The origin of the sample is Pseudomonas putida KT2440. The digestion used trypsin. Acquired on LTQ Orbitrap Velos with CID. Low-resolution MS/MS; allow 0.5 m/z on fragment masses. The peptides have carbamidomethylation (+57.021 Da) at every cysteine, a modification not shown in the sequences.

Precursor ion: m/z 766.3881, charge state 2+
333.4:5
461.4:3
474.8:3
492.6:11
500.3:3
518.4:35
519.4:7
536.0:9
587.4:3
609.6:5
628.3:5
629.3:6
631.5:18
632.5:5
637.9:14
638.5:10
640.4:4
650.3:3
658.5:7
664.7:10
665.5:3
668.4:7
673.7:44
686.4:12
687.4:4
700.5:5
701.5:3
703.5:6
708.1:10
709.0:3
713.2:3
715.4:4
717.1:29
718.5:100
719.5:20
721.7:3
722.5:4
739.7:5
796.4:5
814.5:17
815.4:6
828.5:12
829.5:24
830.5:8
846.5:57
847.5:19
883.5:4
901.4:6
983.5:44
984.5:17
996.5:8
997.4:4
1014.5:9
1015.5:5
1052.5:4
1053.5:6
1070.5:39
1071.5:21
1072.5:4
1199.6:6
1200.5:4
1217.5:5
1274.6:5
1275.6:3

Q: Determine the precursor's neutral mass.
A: First m/z − 1.00728, then × 2: 1530.762 Da.

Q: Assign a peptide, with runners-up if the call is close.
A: VSAGFSHQSLGQTGR
Confidence in the match: probable
Other candidates: none close

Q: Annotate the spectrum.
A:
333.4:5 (?)
461.4:3 (y4)
474.8:3 (?)
492.6:11 (y9(2+))
500.3:3 (y5-18)
518.4:35 (y5)
519.4:7 (y5 isotope)
536.0:9 (y10(2+))
587.4:3 (?)
609.6:5 (y11(2+))
628.3:5 (?)
629.3:6 (?)
631.5:18 (y6)
632.5:5 (y6 isotope)
637.9:14 (y12(2+))
638.5:10 (?)
640.4:4 (?)
650.3:3 (?)
658.5:7 (?)
664.7:10 (?)
665.5:3 (?)
668.4:7 (b7-18)
673.7:44 (y13(2+))
686.4:12 (b7)
687.4:4 (b7 isotope)
700.5:5 (y7-18)
701.5:3 (?)
703.5:6 (?)
708.1:10 (y14-18(2+))
709.0:3 (?)
713.2:3 (?)
715.4:4 (?)
717.1:29 (y14(2+))
718.5:100 (y7)
719.5:20 (y7 isotope)
721.7:3 (?)
722.5:4 (?)
739.7:5 (?)
796.4:5 (b8-18)
814.5:17 (b8)
815.4:6 (b8 isotope)
828.5:12 (y8-18)
829.5:24 (y8-17)
830.5:8 (y8-17 isotope)
846.5:57 (y8)
847.5:19 (y8 isotope)
883.5:4 (b9-18)
901.4:6 (b9)
983.5:44 (y9)
984.5:17 (y9 isotope)
996.5:8 (b10-18)
997.4:4 (?)
1014.5:9 (b10)
1015.5:5 (b10 isotope)
1052.5:4 (y10-18)
1053.5:6 (?)
1070.5:39 (y10)
1071.5:21 (?)
1072.5:4 (?)
1199.6:6 (?)
1200.5:4 (?)
1217.5:5 (y11)
1274.6:5 (y12)
1275.6:3 (y12 isotope)

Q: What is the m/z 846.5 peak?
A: m/z: 846.5 | Ion: y8 | Description: the last 8 residues (QSLGQTGR), charge 1+

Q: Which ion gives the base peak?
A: For m/z 718.5, the assignment is y7: the last 7 residues (SLGQTGR), charge 1+.

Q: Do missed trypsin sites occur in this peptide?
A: No missed sites.

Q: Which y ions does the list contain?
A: y4, y5, y6, y7, y8, y9, y10, y11, y12, y13 and y14.